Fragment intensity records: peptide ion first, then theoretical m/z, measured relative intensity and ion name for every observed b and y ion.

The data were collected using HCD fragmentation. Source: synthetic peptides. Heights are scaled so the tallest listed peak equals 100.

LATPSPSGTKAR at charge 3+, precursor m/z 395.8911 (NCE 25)
175.119  11 y1
185.128  38 b2
286.176  13 b3
358.706  68 y7++
402.222  35 y8++
450.749  100 y9++
501.272  77 y10++
506.277  11 b11++
536.791  13 y11++
619.352  11 y6
716.405  39 y7
803.437  9 y8
900.490  8 y9

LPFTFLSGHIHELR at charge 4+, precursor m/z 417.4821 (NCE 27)
175.119  5 y1
211.144  4 b2
268.821  1 y6+++
277.656  2 y4++
287.828  1 y7+++
288.203  14 y2
316.839  6 y8+++
334.198  2 y5++
354.533  2 y9+++
358.213  2 b3
402.727  17 y6++
403.556  1 y10+++
417.246  12 y3
431.238  17 y7++
437.239  1 y11+++
459.260  11 b4
474.754  100 y8++
486.261  1 y12+++
500.766  1 b9++
518.612  12 y13+++
531.296  29 y9++
554.305  28 y4
604.830  14 y10++
606.329  13 b5
655.354  21 y11++
667.389  16 y5
719.413  1 b6
728.888  7 y12++
804.448  1 y6
861.469  2 y7
948.501  3 y8
1000.525  1 b9
1061.585  1 y9
1208.653  1 y10

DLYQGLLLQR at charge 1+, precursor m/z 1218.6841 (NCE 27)
175.119  20 y1
303.178  3 y2
392.182  2 b3
416.262  4 y3
520.240  2 b4
529.346  4 y4
577.262  9 b5
642.430  2 y5
690.346  21 b6
699.451  5 y6
803.430  22 b7
827.510  3 y7
916.514  10 b8
990.573  4 y8
1044.572  3 b9
1103.657  100 y9

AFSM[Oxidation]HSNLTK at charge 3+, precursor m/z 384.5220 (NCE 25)
147.113  11 y1
219.113  11 b2
248.160  8 y2
339.139  1 b6++
350.193  19 y6++
361.245  2 y3
423.711  8 y7++
467.227  100 y8++
475.287  3 y4
540.761  42 y9++
562.320  13 y5
699.378  26 y6
846.414  1 y7

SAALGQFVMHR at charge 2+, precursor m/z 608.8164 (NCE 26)
159.076  18 b2
175.119  11 y1
230.114  64 b3
312.178  14 y2
343.198  13 b4
400.219  7 b5
409.211  3 y6++
437.721  14 y7++
443.218  20 y3
494.263  40 y8++
528.278  4 b6
529.782  52 y9++
542.287  15 y4
565.300  12 y10++
675.346  4 b7
689.355  28 y5
774.414  5 b8
817.414  20 y6
874.435  100 y7
905.455  2 b9
987.519  20 y8
1042.514  4 b10
1058.556  10 y9

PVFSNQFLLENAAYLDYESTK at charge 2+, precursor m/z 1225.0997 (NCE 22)
147.113  6 y1
197.128  11 b2
335.193  16 y3
344.197  10 b3
464.235  9 y4
545.272  9 b5
627.298  48 y5
673.330  44 b6
742.325  60 y6
820.399  40 b7
855.409  61 y7
933.483  57 b8
1018.473  67 y8
1046.567  61 b9
1089.510  46 y9
1127.039  66 y19++
1160.547  34 y10
1175.609  63 b10
1274.590  81 y11
1289.652  13 b11
1360.690  35 b12
1403.633  100 y12
1431.727  37 b13
1516.717  74 y13
1594.790  42 b14
1629.801  62 y14
1707.874  13 b15
1776.869  44 y15
1822.901  15 b16

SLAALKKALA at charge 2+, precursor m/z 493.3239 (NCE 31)
201.123  100 b2
203.139  15 y2
265.687  1 y5++
272.160  53 b3
274.176  1 y3
322.229  7 y6++
343.198  20 b4
357.747  22 y7++
392.258  2 b8++
393.266  92 y8++
402.271  25 y4
448.800  9 b9++
449.808  20 y9++
456.282  4 b5
530.366  32 y5
643.450  33 y6
712.472  6 b7
714.487  40 y7
783.509  14 b8
785.524  73 y8
896.593  1 b9

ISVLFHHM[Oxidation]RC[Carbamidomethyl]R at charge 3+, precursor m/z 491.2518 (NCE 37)
175.119  82 y1
201.123  73 b2
300.192  52 b3
335.150  27 y2
388.176  10 y5++
456.706  27 y6++
530.240  52 y7++
586.782  63 y8++
636.316  45 y9++
679.832  100 y10++

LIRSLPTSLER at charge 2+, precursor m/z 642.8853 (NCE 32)
175.119  100 y1
227.175  9 b2
304.162  4 y2
383.277  17 b3
434.766  3 b8++
470.309  8 b4
491.308  2 b9++
504.278  4 y4
529.801  11 y9++
583.393  15 b5
586.343  7 y10++
605.325  4 y5
702.378  55 y6
781.493  6 b7
815.462  12 y7
868.525  15 b8
902.494  44 y8
981.609  12 b9
1058.595  2 y9
1110.652  49 b10

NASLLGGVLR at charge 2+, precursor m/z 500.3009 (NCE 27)
175.119  5 y1
186.087  31 b2
273.119  22 b3
288.203  3 y2
307.703  1 y6++
364.245  1 y7++
386.203  8 b4
387.271  1 y3
407.761  1 y8++
443.279  1 y9++
444.293  12 y4
499.287  5 b5
501.314  100 y5
556.309  1 b6
614.398  84 y6
712.399  1 b8
727.482  45 y7
814.515  67 y8
885.552  3 y9

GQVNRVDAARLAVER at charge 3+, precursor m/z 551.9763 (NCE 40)
175.119  69 y1
186.087  52 b2
278.154  1 b5++
285.156  6 b3
294.179  1 y5++
304.162  5 y2
372.230  3 y6++
399.199  1 b4
403.230  11 y3
407.748  4 y7++
420.720  1 b8++
443.267  100 y8++
474.267  29 y4
500.780  11 y9++
534.289  14 b10++
550.315  14 y10++
555.300  10 b5
587.351  30 y5
590.831  3 b11++
626.349  14 b12++
628.365  1 y11++
654.368  2 b6
675.884  7 b13++
685.387  1 y12++
740.405  10 b14++
769.395  37 b7
840.432  5 b8
911.469  3 b9

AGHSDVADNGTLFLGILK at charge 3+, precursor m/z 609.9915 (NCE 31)
129.066  3 b2
147.113  44 y1
187.144  15 y3++
260.197  41 y2
266.125  17 b3
353.157  5 b4
373.281  7 y3
377.162  9 b8++
402.273  5 y7++
430.302  40 y4
434.183  4 b9++
462.694  13 b10++
468.184  16 b5
513.218  6 b11++
543.386  45 y5
567.252  45 b6
638.289  32 b7
690.455  100 y6
753.316  27 b8
803.539  63 y7
867.359  6 b9
904.587  10 y8
924.381  16 b10
961.608  11 y9
1025.428  8 b11

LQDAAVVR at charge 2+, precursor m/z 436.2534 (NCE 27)
175.119  4 y1
242.150  26 b2
258.169  1 y5++
274.187  4 y2
357.177  8 b3
373.256  7 y3
379.711  7 y7++
444.293  11 y4
515.330  18 y5
598.320  1 b6
630.357  100 y6
758.416  15 y7

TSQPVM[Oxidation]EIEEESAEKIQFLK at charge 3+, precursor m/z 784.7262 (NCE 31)
147.113  18 y1
189.087  15 b2
260.197  12 y2
317.146  6 b3
388.755  1 y6++
407.265  15 y3
488.795  2 y8++
513.267  2 b5
532.311  8 y9++
535.324  18 y4
596.832  5 y10++
648.408  18 y5
661.354  6 y11++
725.875  16 y12++
776.503  11 y6
782.417  17 y13++
789.345  1 b7
846.938  16 y14++
905.545  12 y7
920.456  35 y15++
969.990  14 y16++
976.583  10 y8
1018.516  100 y17++
1063.615  19 y9
1192.657  12 y10
1321.700  9 y11
1450.742  17 y12
1563.826  4 y13